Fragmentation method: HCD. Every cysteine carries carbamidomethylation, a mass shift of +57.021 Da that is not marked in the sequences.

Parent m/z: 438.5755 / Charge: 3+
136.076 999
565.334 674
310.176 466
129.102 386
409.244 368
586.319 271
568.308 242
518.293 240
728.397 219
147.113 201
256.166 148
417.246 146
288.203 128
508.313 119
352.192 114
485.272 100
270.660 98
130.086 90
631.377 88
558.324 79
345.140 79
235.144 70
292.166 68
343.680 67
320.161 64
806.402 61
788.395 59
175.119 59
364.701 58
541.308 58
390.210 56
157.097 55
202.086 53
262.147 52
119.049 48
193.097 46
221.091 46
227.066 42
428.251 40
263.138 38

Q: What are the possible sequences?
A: KIGEGTYGVVYK
ID confidence: very strong, 99%

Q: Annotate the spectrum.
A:
| m/z | ion |
|---|---|
| 147.113 | y1+ |
| 310.176 | y2+ |
| 409.244 | y3+ |
| 508.313 | y4+ |
| 565.334 | y5+ |
| 728.397 | y6+ |
| 364.701 | y6++ |
| 428.251 | b4+ |
| 485.272 | b5+ |
| 586.319 | b6+ |
| 806.402 | b8+ |
| 129.102 | y1-H2O+ |
| 130.086 | y1-NH3+ |
| 292.166 | y2-H2O+ |
| 568.308 | b6-H2O+ |
| 788.395 | b8-H2O+ |
| 558.324 | a6+ |
| 157.097 | internal GV |
| 193.097 | internal YG-CO |
| 221.091 | internal YG |
| 235.144 | internal VY-CO |
| 256.166 | internal GVV |
| 263.138 | internal VY |
| 320.161 | internal YGV |
| 345.140 | internal GEGT |
| 136.076 | imm Y |

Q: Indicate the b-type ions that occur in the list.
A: b4, b5, b6 and b8.